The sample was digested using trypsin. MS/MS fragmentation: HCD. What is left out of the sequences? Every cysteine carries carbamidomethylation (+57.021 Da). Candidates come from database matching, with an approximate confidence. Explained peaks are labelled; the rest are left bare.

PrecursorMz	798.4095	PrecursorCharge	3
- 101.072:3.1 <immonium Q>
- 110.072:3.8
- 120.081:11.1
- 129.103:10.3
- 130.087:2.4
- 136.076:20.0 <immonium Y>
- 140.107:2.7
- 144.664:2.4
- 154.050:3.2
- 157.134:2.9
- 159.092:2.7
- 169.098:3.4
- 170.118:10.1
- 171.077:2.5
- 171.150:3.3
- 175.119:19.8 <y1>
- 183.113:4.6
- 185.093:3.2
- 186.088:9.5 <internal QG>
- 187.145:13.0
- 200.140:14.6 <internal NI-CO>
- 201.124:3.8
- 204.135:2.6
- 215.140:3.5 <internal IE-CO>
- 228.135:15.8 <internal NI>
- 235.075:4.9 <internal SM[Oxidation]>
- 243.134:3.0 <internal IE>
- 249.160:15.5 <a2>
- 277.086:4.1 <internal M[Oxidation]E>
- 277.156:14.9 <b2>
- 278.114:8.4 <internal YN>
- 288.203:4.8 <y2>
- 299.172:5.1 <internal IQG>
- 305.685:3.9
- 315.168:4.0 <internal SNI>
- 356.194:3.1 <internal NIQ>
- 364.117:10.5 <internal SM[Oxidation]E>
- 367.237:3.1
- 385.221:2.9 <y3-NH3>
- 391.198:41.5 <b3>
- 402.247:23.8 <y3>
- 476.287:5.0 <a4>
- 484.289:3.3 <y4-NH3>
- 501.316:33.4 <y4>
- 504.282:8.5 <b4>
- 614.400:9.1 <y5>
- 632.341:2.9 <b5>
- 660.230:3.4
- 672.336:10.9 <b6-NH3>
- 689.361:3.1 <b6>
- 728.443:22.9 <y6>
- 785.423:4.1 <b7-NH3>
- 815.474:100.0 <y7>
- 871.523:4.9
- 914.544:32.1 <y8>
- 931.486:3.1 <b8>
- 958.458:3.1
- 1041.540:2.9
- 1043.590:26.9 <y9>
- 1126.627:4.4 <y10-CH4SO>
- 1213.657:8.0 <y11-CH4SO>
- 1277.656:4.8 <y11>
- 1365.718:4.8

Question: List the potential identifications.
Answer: LYNIQGIEGQSM[Oxidation]EVSNIVNIR [firm]

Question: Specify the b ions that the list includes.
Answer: b2, b3, b4, b5, b6 and b8.

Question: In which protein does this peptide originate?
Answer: Alpha-mannosidase 2 (Man2a1, P27046), residues 852 to 872.

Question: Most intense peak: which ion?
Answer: Ion y7 is the peak at m/z 815.474: the last 7 residues (SNIVNIR), charge 1+.

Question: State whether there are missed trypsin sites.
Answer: None.